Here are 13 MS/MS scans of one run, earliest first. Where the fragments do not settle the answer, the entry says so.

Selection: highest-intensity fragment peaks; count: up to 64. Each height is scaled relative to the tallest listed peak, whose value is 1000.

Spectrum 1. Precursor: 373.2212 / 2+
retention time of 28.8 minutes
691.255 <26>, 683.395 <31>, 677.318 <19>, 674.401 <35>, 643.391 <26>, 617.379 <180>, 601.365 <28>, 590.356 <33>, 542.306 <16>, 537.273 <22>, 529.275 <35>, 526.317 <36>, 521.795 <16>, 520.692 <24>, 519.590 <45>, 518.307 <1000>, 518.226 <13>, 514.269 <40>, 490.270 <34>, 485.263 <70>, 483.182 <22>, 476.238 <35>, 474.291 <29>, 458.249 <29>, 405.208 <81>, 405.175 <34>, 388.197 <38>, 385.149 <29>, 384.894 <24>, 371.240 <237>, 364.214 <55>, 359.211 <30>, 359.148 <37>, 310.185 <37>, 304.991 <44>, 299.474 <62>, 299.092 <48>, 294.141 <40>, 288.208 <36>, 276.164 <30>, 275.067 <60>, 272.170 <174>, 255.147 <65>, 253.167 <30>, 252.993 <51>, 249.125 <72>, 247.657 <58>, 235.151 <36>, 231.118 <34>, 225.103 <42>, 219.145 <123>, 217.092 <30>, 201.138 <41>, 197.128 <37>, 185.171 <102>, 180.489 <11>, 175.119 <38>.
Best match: AGVFVPR
ID confidence: 99%
Lower-ranked matches: none in contention
Precursor error: -0.6 ppm | Species: Rattus norvegicus
Fragment matches:
175.12 → y1
197.13 → int. VP
255.15 → y2-NH3
272.17 → y2
364.21 → precursor-H2O++
371.24 → y3
518.31 → y4
617.38 → y5
674.40 → y6

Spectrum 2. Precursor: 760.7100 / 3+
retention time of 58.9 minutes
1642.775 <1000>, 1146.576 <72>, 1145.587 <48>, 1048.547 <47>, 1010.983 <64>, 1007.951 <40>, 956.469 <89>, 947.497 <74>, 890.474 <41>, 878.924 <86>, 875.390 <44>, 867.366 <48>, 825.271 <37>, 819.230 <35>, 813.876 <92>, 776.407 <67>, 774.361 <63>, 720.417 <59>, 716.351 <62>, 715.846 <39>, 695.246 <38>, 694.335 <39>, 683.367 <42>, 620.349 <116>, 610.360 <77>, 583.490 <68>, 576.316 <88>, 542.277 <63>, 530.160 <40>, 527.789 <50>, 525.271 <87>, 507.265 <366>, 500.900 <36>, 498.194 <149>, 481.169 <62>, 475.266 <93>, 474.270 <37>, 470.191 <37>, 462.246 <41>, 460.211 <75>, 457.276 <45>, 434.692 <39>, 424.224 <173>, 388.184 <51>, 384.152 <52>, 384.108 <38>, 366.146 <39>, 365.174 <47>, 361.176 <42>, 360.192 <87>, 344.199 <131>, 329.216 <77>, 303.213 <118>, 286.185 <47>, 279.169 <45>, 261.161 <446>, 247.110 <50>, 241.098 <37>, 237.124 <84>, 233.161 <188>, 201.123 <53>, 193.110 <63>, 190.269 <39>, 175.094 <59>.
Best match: FLYTIPN[Deamidated]GNNPTGNSLTGDRK
ID confidence: 40%
Lower-ranked matches: FLYTIPNGN[Deamidated]NPTGNSLTGDRK 40%; FLYTIPNGNN[Deamidated]PTGNSLTGDRK 20%
The fragments leave the site open.
Species: Rattus norvegicus
Fragment matches (first sequence):
201.12 → int. SL
233.16 → a2
261.16 → b2
286.19 → y2-NH3
303.21 → y2
384.15 → int. PN[Deamidated]GN
424.22 → b3
475.27 → y4
498.19 → int. PN[Deamidated]GNN
507.27 → b4-H2O
525.27 → b4
576.32 → y5
620.35 → b5-H2O
715.85 → y14++
716.35 → y14++ iso1
890.47 → y8
947.50 → y9
1048.55 → y10
1145.59 → y11
1642.78 → y16

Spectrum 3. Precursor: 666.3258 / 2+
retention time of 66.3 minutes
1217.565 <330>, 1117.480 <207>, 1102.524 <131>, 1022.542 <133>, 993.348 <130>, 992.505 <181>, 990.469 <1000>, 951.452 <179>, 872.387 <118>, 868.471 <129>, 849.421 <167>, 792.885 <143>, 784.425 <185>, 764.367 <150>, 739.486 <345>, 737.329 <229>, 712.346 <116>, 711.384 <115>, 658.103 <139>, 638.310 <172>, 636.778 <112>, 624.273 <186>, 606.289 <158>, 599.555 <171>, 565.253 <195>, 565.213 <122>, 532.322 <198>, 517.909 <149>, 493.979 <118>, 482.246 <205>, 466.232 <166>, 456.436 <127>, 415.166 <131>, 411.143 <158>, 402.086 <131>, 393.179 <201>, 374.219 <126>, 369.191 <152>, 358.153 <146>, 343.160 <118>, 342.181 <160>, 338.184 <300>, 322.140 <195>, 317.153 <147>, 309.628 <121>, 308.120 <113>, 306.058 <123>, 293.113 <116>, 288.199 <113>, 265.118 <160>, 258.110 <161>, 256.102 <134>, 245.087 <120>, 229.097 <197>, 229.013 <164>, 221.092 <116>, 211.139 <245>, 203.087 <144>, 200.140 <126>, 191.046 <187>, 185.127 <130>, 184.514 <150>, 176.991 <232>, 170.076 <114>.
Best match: LPMPGVMVGDMGK
ID confidence: 45%
Lower-ranked matches: none in contention
Fragment matches:
342.18 → b3
606.29 → y6
737.33 → y7
990.47 → y10

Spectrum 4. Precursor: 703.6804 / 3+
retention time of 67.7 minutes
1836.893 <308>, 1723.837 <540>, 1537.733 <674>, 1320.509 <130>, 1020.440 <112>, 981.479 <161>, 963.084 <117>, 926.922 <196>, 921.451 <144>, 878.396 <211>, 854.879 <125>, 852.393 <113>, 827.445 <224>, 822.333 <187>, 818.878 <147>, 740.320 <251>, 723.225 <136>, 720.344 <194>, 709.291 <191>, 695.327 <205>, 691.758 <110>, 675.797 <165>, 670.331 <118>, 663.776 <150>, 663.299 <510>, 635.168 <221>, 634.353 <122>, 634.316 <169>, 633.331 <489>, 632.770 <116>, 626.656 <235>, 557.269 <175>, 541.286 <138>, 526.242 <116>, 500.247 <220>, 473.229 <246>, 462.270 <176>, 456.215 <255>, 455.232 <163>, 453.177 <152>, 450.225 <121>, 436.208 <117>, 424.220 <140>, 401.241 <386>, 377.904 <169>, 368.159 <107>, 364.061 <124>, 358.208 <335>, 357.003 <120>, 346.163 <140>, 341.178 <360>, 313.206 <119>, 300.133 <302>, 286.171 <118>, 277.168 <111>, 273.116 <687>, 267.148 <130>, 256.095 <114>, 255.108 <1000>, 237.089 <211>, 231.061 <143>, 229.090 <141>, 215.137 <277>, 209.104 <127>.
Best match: NGTISVVLGGDHSMAIGSISGH
ID confidence: 85%
Lower-ranked matches: none in contention
Precursor error: -6.0 ppm | Species: Rattus norvegicus
Fragment matches:
255.11 → b3-H2O
256.10 → b3-NH3
273.12 → b3
300.13 → y3
401.24 → int. TISV
455.23 → b5-H2O
456.22 → b5-NH3
473.23 → b5
500.25 → y5
557.27 → y6
663.30 → y14++
720.34 → b15++
1537.73 → y16
1723.84 → y18
1836.89 → y19

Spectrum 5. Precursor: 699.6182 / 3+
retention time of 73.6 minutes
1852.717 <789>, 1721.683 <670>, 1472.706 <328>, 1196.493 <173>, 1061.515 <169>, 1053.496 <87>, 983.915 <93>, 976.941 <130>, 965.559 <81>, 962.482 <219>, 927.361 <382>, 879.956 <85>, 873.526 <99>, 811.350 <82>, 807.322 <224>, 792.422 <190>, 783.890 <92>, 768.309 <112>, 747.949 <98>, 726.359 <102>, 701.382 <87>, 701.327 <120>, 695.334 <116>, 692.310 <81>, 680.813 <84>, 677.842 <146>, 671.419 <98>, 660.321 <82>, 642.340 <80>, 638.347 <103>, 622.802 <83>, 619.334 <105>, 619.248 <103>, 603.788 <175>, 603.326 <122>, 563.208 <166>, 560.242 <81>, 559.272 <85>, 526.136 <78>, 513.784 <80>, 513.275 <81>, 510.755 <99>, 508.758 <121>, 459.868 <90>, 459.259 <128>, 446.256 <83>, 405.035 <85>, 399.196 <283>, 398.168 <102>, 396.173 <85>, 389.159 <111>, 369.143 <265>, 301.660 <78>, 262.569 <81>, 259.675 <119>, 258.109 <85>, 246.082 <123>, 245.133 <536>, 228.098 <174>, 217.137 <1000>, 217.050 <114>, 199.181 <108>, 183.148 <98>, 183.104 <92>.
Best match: MLMWSDHPEYPFHDEY
ID confidence: 80%
Lower-ranked matches: none in contention
Fragment matches:
217.14 → a2
245.13 → b2
563.21 → y4
768.31 → y12++
807.32 → y6
1196.49 → y9
1721.68 → y13
1852.72 → y14

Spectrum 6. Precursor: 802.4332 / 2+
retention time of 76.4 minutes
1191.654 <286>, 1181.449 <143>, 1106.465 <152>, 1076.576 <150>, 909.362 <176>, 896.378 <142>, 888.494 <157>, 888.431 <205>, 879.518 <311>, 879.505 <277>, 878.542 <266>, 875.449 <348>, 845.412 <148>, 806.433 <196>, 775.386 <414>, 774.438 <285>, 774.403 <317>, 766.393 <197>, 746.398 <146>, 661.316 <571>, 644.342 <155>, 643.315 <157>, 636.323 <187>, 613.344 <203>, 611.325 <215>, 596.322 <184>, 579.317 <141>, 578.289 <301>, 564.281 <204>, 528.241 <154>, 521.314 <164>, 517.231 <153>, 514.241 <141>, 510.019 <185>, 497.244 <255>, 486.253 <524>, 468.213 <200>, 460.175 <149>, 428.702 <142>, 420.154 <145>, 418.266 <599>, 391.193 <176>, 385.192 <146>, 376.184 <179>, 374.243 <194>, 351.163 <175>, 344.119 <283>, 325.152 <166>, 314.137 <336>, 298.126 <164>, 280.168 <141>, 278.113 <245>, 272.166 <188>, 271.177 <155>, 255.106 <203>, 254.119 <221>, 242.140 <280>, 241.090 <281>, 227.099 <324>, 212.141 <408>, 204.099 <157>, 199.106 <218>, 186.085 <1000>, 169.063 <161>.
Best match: ANLNPESSLFIIASK
ID confidence: 35%
Lower-ranked matches: none in contention
Fragment matches:
169.06 → b2-NH3
186.09 → b2
271.18 → a3
418.27 → y4
644.34 → y12-H2O++
878.54 → y8
1191.65 → y11

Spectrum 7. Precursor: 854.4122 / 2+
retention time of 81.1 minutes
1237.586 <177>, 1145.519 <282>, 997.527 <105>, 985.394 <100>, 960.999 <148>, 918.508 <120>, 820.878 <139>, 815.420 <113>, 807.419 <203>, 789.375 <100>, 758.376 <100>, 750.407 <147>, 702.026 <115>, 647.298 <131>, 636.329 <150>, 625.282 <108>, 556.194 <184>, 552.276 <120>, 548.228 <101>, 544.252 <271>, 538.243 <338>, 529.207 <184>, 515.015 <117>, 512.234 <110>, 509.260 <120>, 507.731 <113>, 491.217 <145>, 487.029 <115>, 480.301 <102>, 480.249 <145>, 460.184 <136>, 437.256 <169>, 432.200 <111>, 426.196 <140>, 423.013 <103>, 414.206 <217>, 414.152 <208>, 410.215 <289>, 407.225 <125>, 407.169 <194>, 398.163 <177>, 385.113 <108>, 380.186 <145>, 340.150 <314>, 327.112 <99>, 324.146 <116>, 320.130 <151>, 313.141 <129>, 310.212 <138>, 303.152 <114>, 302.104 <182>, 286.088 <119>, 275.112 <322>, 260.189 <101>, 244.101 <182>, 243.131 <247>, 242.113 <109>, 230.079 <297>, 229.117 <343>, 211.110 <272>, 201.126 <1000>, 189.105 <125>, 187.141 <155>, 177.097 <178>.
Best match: EVELGNMQGLVEDFK
ID confidence: 75%
Lower-ranked matches: none in contention
Fragment matches:
201.13 → a2
211.11 → b2-H2O
229.12 → b2
340.15 → b3-H2O
538.24 → y4
625.28 → b6-NH3
750.41 → y6
807.42 → y7
1237.59 → y11

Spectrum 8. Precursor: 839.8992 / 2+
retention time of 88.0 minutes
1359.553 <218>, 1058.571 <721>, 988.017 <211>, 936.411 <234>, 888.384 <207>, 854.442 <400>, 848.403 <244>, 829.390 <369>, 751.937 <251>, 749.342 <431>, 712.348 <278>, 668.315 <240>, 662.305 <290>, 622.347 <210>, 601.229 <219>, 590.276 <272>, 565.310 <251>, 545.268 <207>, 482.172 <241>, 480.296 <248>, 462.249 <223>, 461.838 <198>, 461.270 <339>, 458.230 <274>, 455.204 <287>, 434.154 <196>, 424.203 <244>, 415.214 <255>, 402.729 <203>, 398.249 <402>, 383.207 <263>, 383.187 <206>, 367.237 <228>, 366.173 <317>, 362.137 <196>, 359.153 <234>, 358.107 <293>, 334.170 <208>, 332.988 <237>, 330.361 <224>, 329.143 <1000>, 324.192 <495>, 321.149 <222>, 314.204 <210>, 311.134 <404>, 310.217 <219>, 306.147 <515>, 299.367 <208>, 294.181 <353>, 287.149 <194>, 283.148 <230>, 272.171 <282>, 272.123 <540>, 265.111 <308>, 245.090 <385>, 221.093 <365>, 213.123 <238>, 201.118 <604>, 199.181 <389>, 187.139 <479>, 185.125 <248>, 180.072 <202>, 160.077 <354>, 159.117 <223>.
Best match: [Carbamyl]-DLGYEPLVSWEEAK
ID confidence: 35%
Lower-ranked matches: none in contention
Fragment matches:
201.12 → y2-NH3
272.12 → b2
311.13 → b3-H2O
329.14 → b3
458.23 → y4-H2O
662.31 → y5
749.34 → y6
848.40 → y7
1058.57 → y9

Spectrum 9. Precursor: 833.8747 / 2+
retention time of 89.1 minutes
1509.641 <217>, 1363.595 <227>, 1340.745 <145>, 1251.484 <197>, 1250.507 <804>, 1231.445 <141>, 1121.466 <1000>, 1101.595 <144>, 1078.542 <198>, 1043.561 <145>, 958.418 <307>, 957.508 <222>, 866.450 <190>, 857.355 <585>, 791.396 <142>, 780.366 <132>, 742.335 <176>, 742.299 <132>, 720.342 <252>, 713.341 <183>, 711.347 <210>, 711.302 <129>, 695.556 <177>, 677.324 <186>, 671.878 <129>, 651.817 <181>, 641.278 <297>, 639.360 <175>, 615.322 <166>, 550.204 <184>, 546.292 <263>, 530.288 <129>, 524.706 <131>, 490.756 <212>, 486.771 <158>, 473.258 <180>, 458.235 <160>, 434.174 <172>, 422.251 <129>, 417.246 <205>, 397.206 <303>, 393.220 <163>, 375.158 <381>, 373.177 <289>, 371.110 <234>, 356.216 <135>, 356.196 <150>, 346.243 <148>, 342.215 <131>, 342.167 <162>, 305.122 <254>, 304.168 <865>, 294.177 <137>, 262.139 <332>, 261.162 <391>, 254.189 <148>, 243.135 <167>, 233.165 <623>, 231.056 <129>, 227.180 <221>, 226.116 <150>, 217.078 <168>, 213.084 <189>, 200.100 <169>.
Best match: [Carbamyl]-LFLEYTDTSYEDK
ID confidence: 85%
Lower-ranked matches: none in contention
Precursor error: -3.7 ppm
Fragment matches:
262.14 → y2
304.17 → b2
373.18 → y3-H2O
417.25 → b3
546.29 → b4
641.28 → y5
742.34 → y6
857.36 → y7
958.42 → y8
1121.47 → y9
1250.51 → y10
1363.60 → y11

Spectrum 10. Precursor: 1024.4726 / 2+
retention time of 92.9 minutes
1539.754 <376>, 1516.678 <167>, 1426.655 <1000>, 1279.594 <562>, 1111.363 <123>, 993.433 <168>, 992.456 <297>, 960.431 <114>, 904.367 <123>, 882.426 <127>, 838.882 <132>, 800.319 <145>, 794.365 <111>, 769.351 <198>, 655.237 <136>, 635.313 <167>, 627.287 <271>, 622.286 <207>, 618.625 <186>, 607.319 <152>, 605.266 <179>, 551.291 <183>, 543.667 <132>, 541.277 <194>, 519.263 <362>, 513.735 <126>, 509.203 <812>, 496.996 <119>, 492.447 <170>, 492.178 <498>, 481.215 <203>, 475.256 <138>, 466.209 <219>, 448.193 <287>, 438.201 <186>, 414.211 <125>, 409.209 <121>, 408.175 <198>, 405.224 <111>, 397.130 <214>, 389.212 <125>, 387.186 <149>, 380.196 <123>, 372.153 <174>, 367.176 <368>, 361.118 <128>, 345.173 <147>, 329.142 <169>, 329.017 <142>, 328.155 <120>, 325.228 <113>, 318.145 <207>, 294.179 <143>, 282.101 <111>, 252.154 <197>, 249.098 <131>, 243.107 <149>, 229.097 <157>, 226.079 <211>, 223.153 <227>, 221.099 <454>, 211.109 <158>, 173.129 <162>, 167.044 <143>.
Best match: [Carbamyl]-AQEHIFGMVLMNDWSAR
ID confidence: 35%
Lower-ranked matches: none in contention
Fragment matches:
226.08 → b2-NH3
243.11 → b2
361.12 → int. MND
372.15 → b3
481.22 → a4
492.18 → b4-NH3
509.20 → b4
519.26 → y4
605.27 → b5-NH3
622.29 → b5
769.35 → b6
992.46 → y8
1279.59 → y11
1426.66 → y12
1539.75 → y13

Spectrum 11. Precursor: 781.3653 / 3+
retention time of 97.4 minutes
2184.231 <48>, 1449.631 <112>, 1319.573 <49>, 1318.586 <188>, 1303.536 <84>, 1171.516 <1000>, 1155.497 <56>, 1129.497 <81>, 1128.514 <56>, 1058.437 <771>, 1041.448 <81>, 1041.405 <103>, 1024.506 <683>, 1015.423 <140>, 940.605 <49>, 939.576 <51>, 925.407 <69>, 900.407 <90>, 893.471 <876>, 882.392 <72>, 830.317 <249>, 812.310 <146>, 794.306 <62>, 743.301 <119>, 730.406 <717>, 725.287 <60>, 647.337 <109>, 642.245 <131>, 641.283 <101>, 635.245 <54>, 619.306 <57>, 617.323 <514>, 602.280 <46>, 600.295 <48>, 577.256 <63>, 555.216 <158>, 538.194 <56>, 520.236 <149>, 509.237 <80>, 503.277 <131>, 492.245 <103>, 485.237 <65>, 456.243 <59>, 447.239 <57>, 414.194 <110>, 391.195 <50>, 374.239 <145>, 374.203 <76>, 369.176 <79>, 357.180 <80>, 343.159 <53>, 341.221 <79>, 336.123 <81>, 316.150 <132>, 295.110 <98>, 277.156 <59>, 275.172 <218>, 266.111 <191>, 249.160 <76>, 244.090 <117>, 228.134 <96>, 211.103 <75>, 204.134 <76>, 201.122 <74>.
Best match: [Carbamyl]-DGTTHSTSLDLFMYLNEVAGK
ID confidence: 55%
Lower-ranked matches: none in contention
Fragment matches:
201.12 → int. SL
204.13 → y2
228.13 → int. LN
244.09 → int. NE
249.16 → int. YL-CO
275.17 → y3
277.16 → int. YL
295.11 → int. MY
316.15 → int. SLD
343.16 → int. NEV
374.24 → y4
391.20 → int. YLN
414.19 → int. NEVA
447.24 → y8++
456.24 → int. LNEV
503.28 → y5
520.24 → int. YLNE
555.22 → b5
577.26 → b11-H2O++
600.30 → y6-NH3
617.32 → y6
642.25 → b6
725.29 → b7-H2O
730.41 → y7
743.30 → b7
812.31 → b8-H2O
830.32 → b8
893.47 → y8
925.41 → b9-H2O
1024.51 → y9
1058.44 → b10
1171.52 → b11
1318.59 → b12
1449.63 → b13

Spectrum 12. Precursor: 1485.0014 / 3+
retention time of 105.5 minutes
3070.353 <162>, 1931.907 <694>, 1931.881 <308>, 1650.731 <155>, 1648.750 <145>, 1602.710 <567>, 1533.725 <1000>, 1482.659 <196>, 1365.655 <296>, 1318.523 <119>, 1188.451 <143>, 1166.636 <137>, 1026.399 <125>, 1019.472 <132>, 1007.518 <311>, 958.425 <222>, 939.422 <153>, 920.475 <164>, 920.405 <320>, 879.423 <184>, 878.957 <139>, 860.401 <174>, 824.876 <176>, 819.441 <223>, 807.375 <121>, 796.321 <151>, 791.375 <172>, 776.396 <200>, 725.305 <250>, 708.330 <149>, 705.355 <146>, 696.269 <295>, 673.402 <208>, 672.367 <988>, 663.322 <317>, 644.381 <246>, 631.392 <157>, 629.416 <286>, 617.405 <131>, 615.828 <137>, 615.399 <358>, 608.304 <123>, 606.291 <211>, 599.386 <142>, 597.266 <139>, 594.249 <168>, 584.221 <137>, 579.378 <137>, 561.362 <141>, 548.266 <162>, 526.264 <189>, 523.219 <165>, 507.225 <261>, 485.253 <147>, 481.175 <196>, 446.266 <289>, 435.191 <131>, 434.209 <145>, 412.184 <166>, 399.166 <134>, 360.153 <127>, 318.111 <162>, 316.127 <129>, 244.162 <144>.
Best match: YMADMIAGN[Deamidated]GYTTIVPDFFVGQEPWDPAGDWSTFPEWLK
ID confidence: 85%
Lower-ranked matches: none in contention
Precursor error: -5.6 ppm | Species: Rattus norvegicus
Fragment matches:
318.11 → int. MAD
360.15 → int. PDF
399.17 → int. PWD
446.27 → y3
481.18 → b4
507.23 → int. PDFF
526.26 → int. PEWL
606.29 → int. PDFFV
672.37 → y5
725.31 → b6
796.32 → b7
819.44 → y6
824.88 → y14++
920.48 → y7
1007.52 → y8
1188.45 → b11
1365.66 → y11
1533.73 → y13
1602.71 → b15
1648.75 → y14
1931.91 → y16
3070.35 → b28-H2O

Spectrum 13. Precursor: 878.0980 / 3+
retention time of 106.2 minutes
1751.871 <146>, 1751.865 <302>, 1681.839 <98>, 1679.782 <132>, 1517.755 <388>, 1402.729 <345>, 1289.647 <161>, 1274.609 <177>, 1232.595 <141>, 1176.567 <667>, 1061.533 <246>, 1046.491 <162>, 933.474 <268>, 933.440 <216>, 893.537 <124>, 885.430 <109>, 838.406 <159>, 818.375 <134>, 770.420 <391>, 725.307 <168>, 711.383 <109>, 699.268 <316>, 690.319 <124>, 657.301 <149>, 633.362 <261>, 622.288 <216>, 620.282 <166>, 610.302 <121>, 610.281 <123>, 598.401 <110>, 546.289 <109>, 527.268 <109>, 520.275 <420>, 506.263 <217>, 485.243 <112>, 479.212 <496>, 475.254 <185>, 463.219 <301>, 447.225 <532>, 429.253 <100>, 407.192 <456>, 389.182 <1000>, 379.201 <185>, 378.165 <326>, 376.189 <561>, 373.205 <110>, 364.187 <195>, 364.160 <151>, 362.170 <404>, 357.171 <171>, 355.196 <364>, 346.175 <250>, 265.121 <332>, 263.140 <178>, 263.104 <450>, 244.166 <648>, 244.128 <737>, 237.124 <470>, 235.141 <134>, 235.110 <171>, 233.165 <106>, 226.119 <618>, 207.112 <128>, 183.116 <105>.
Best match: [Carbamyl]-VTYVDFLAYDILDQYHIFEPK
ID confidence: 90%
Lower-ranked matches: none in contention
Precursor error: -6.7 ppm
Fragment matches:
207.11 → int. AY-CO
226.12 → b2-H2O
235.11 → int. AY
235.14 → int. YV-CO
244.13 → b2
244.17 → y2
263.10 → int. DF
263.14 → int. YV
346.18 → int. TYV-H2O
355.20 → y3-H2O
362.17 → int. VDF
364.19 → int. TYV
373.21 → y3
376.19 → int. DFL
378.17 → int. YVD
379.20 → a3
389.18 → b3-H2O
407.19 → b3
447.23 → int. DFLA
463.22 → int. LAYD
475.25 → int. VDFL
479.21 → int. TYVD
506.26 → b4
520.28 → y4
633.36 → y5
770.42 → y6
933.47 → y7
1061.53 → y8
1176.57 → y9
1289.65 → y10
1402.73 → y11
1517.76 → y12
1751.87 → y14

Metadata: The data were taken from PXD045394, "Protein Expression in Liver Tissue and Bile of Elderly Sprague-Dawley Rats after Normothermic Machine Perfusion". The sample derives from Rattus norvegicus. Conditions of this sample: strain: Sprague-Dawley; material: liver tissue. Proteins were cut into peptides with trypsin. Which instrument? impact II.